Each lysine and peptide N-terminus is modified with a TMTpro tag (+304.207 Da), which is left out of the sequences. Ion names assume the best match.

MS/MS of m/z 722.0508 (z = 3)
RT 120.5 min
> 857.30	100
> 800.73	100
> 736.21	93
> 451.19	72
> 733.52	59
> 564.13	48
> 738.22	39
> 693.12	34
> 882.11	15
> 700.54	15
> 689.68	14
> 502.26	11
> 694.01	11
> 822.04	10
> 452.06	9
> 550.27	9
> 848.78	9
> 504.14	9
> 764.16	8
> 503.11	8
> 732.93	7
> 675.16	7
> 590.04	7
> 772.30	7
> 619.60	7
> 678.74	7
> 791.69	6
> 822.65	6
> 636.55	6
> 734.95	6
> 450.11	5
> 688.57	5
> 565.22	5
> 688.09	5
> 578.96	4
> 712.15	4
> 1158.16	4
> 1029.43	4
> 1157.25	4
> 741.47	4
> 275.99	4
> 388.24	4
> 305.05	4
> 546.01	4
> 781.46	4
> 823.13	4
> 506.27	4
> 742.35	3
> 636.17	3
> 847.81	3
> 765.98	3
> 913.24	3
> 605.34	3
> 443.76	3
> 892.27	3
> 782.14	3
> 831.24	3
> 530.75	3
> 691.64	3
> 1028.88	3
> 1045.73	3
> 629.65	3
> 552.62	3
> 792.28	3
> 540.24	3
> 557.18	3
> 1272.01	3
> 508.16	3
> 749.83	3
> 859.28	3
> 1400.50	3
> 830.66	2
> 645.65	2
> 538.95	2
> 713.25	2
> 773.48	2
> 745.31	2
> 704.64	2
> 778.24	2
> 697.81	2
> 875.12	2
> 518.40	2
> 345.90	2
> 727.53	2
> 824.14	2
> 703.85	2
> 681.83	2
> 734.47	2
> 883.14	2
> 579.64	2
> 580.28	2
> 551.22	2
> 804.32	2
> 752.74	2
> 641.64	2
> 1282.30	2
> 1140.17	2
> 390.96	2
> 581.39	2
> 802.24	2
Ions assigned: y1 at 451.19, y1 M+1 at 452.06, y6²⁺ at 504.14, y2 at 564.13, y2 M+1 at 565.22, y3-H2O at 675.16, y3 at 693.12, y3 M+1 at 694.01, b9²⁺ at 700.54, b10²⁺ at 736.21, y4 at 764.16, b11²⁺ at 800.73, b12-H2O²⁺ or b12-NH3²⁺ at 848.78, b12²⁺ at 857.30, b5 at 882.11, b5 M+1 at 883.14, y5 at 892.27, b7 at 1157.25, y8 at 1282.30, b9 at 1400.50
Proposed peptide: TM(+15.99)LSEFQDQAELK
Match probability: 0.99
Molecular formula: C82[13C]14H156N18[15N]4O31S; Matched intensity: 58%; Cleavages seen: 7 of 12

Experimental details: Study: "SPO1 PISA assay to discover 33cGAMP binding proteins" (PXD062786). The sample is from Bacillus phage SPO1. Sample conditions: material: phage-infected cell lysate; extract: soluble protein after heat treatment (PISA); multiplexed conditions: buffer control, 3′3′-cGAMP 200 µM, 3′3′-cGG 200 µM; heat gradient 48–58 °C. The peptides come from proteins digested with trypsin. The fragmentation method was CID, and the measurements were made on Orbitrap Eclipse. The fragment scans are low resolution (about ±0.5 m/z).